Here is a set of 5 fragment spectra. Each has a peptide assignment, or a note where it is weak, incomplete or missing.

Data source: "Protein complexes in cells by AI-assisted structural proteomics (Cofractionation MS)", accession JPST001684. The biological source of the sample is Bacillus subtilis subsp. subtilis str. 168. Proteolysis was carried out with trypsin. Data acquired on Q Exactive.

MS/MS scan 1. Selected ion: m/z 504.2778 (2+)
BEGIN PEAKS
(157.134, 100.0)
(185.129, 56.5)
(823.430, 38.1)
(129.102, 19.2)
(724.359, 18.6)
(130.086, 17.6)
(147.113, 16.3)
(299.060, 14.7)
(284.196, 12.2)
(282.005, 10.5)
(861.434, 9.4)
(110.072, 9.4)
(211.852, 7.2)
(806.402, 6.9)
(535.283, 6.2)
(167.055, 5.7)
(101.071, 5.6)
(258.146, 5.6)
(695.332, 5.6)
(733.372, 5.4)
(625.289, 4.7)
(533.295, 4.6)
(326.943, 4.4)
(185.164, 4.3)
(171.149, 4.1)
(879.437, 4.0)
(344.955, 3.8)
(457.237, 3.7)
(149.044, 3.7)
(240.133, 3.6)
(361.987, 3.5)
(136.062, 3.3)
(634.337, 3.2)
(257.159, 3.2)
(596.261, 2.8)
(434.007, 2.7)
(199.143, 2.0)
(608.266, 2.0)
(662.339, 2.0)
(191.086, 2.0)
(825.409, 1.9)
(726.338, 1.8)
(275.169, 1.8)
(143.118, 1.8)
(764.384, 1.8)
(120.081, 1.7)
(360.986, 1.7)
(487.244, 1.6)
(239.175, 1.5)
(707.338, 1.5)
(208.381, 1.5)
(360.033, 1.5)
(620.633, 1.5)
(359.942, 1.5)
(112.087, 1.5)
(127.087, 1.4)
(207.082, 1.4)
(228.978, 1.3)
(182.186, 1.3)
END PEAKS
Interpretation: AIVVQEAQK with a sodium ion in place of a proton (+21.982 Da) (unlocalised), 90%
Neutral mass: 1006.541 Da
Identified fragments:
BEGIN PEAKS
(157.134, 100.0) "a2"
(185.129, 56.5) "b2"
(823.430, 38.1) "y7"
(129.102, 19.2) "y1-18"
(724.359, 18.6) "y6"
(130.086, 17.6) "y1-17"
(147.113, 16.3) "y1"
(299.060, 14.7) "?"
(284.196, 12.2) "b3"
(282.005, 10.5) "?"
(861.434, 9.4) "b8"
(110.072, 9.4) "?"
(211.852, 7.2) "?"
(806.402, 6.9) "y7-17"
(535.283, 6.2) "?"
(167.055, 5.7) "?"
(101.071, 5.6) "Imm-Q"
(258.146, 5.6) "y2-17"
(695.332, 5.6) "?"
(733.372, 5.4) "b7"
(625.289, 4.7) "y5"
(533.295, 4.6) "?"
(326.943, 4.4) "?"
(185.164, 4.3) "?"
(171.149, 4.1) "int(VV-28)"
(879.437, 4.0) "?"
(344.955, 3.8) "?"
(457.237, 3.7) "?"
(149.044, 3.7) "?"
(240.133, 3.6) "?"
(361.987, 3.5) "?"
(136.062, 3.3) "?"
(634.337, 3.2) "?"
(257.159, 3.2) "y2-18"
(596.261, 2.8) "?"
(434.007, 2.7) "?"
(199.143, 2.0) "int(VV)"
(608.266, 2.0) "y5-17"
(662.339, 2.0) "b6"
(191.086, 2.0) "?"
(825.409, 1.9) "?"
(726.338, 1.8) "?"
(275.169, 1.8) "y2"
(143.118, 1.8) "?"
(764.384, 1.8) "?"
(120.081, 1.7) "?"
(360.986, 1.7) "?"
(487.244, 1.6) "?"
(239.175, 1.5) "?"
(707.338, 1.5) "y6-17"
(208.381, 1.5) "?"
(360.033, 1.5) "?"
(620.633, 1.5) "?"
(359.942, 1.5) "?"
(112.087, 1.5) "?"
(127.087, 1.4) "?"
(207.082, 1.4) "?"
(228.978, 1.3) "?"
(182.186, 1.3) "?"
END PEAKS

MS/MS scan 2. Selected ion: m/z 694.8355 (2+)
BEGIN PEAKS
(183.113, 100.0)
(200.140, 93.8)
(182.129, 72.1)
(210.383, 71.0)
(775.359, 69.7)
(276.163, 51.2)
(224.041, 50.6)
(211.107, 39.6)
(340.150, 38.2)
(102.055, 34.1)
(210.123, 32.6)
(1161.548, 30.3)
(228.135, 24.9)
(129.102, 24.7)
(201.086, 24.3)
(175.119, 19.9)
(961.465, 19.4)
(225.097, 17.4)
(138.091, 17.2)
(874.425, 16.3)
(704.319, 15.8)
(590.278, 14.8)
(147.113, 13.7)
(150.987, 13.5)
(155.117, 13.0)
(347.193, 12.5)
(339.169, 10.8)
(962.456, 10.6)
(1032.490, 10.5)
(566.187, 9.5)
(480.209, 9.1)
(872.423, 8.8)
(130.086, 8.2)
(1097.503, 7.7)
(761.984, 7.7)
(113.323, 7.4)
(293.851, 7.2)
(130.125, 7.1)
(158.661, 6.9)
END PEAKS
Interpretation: unassigned
Neutral mass: 1387.656 Da

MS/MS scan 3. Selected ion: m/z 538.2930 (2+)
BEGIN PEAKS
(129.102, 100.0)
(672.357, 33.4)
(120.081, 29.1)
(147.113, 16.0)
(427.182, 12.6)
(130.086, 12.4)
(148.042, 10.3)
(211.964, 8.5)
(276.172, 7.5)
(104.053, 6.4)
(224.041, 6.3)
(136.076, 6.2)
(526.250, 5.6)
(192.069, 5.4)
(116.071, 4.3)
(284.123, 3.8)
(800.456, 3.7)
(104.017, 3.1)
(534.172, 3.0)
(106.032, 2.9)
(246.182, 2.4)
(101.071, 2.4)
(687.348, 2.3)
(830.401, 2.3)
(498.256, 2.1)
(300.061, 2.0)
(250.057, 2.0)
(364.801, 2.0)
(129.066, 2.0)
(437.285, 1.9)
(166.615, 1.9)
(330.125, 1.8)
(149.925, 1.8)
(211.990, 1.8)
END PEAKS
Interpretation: AGFKPGEE[Methyl]VK, 85% or AGFKPGE[Methyl]EVK, 5%
These differ only in where the modification sits.
Precursor mass error: +0.5 ppm
Neutral mass: 1074.571 Da
Identified fragments for the first candidate:
BEGIN PEAKS
(129.102, 100.0) "y1-18"
(672.357, 33.4) "y6"
(120.081, 29.1) "Imm-F"
(147.113, 16.0) "y1"
(427.182, 12.6) "int(PGEE[Methyl])"
(130.086, 12.4) "y1-17"
(148.042, 10.3) "?"
(211.964, 8.5) "?"
(276.172, 7.5) "?"
(104.053, 6.4) "?"
(224.041, 6.3) "?"
(136.076, 6.2) "?"
(526.250, 5.6) "int(PGEE[Methyl]V)"
(192.069, 5.4) "?"
(116.071, 4.3) "?"
(284.123, 3.8) "int(PGE)"
(800.456, 3.7) "y7"
(104.017, 3.1) "?"
(534.172, 3.0) "?"
(106.032, 2.9) "?"
(246.182, 2.4) "y2"
(101.071, 2.4) "a2"
(687.348, 2.3) "b7"
(830.401, 2.3) "b8"
(498.256, 2.1) "?"
(300.061, 2.0) "?"
(250.057, 2.0) "?"
(364.801, 2.0) "?"
(129.066, 2.0) "b2"
(437.285, 1.9) "?"
(166.615, 1.9) "?"
(330.125, 1.8) "?"
(149.925, 1.8) "?"
(211.990, 1.8) "?"
END PEAKS

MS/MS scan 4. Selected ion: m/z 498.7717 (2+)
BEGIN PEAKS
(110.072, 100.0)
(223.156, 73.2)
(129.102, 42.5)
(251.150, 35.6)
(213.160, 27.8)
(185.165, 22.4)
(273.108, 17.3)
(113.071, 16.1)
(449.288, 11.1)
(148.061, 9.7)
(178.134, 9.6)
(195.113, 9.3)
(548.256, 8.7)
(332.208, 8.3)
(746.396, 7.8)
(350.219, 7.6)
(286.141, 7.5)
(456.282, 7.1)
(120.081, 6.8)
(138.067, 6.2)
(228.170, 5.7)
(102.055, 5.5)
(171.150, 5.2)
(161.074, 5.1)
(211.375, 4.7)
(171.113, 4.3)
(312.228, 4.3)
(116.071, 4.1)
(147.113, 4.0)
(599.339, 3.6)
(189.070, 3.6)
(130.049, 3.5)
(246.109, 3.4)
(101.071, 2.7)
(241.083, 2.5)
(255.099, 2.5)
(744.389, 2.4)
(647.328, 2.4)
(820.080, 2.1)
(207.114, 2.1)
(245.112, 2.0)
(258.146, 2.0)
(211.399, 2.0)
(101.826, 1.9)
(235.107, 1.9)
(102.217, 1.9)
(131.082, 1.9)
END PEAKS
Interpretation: HIVVKEE[Methyl]E, 85% or other, 15%
Precursor mass error: +0.1 ppm
Neutral mass: 995.529 Da
Identified fragments:
BEGIN PEAKS
(110.072, 100.0) "Imm-H"
(223.156, 73.2) "a2"
(129.102, 42.5) "?"
(251.150, 35.6) "b2"
(213.160, 27.8) "int(IV)"
(185.165, 22.4) "int(IV-28)"
(273.108, 17.3) "y2-18"
(113.071, 16.1) "?"
(449.288, 11.1) "b4"
(148.061, 9.7) "y1"
(178.134, 9.6) "?"
(195.113, 9.3) "?"
(548.256, 8.7) "y4"
(332.208, 8.3) "b3-18"
(746.396, 7.8) "y6"
(350.219, 7.6) "b3"
(286.141, 7.5) "?"
(456.282, 7.1) "int(VVKE)"
(120.081, 6.8) "?"
(138.067, 6.2) "?"
(228.170, 5.7) "int(VK)"
(102.055, 5.5) "Imm-E"
(171.150, 5.2) "?"
(161.074, 5.1) "?"
(211.375, 4.7) "?"
(171.113, 4.3) "?"
(312.228, 4.3) "int(IVV)"
(116.071, 4.1) "?"
(147.113, 4.0) "?"
(599.339, 3.6) "?"
(189.070, 3.6) "?"
(130.049, 3.5) "y1-18"
(246.109, 3.4) "?"
(101.071, 2.7) "?"
(241.083, 2.5) "?"
(255.099, 2.5) "?"
(744.389, 2.4) "?"
(647.328, 2.4) "y5"
(820.080, 2.1) "?"
(207.114, 2.1) "?"
(245.112, 2.0) "?"
(258.146, 2.0) "int(KE)"
(211.399, 2.0) "?"
(101.826, 1.9) "?"
(235.107, 1.9) "?"
(102.217, 1.9) "?"
(131.082, 1.9) "?"
END PEAKS

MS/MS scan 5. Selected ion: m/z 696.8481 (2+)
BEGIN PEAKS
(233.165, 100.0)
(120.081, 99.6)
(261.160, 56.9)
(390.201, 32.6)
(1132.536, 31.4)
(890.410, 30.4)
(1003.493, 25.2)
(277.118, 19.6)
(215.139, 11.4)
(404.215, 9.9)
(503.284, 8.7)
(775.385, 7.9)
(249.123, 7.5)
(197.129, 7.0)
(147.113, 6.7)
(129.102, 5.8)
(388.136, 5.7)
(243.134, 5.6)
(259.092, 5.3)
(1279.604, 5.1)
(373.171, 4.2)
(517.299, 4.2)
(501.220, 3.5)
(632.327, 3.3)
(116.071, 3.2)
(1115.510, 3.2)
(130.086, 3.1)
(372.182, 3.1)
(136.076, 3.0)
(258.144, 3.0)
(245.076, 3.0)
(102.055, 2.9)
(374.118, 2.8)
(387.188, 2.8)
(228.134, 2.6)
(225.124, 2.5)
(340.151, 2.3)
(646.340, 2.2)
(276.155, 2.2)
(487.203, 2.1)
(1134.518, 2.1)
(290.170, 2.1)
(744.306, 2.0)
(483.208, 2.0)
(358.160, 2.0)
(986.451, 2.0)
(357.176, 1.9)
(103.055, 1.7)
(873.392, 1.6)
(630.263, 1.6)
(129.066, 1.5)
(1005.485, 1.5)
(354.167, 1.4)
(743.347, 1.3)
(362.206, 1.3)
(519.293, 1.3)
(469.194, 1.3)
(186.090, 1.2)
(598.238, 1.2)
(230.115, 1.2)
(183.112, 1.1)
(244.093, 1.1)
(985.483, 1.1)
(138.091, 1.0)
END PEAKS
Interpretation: unknown
Neutral mass: 1391.682 Da